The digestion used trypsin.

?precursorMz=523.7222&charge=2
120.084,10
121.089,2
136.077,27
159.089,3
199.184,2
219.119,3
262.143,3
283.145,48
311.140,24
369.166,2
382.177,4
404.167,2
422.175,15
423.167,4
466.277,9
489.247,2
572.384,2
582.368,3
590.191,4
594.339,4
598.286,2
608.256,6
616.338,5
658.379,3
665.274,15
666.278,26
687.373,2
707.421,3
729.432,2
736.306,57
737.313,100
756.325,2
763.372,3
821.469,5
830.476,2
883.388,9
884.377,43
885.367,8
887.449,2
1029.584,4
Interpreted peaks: Imm-F at 120.084, Imm-Y at 136.077, Imm-W at 159.089, y2+ at 262.143, a2+ at 283.145, b2+ at 311.140, b3+ at 382.177, y3-H2O+ at 404.167, y3+ at 422.175, y4+ at 608.256, y5+ at 665.274, y6+ at 736.306, y7+ at 883.388
Suggested sequence: YFAGWC[Carbamidomethyl]DK, confident
Mods: carbamidomethylation on C6
Calculated mass: 1045.4328 Da
Error: -2.8 ppm
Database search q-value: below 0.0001
Order not fixed by the main ion series: D7-K8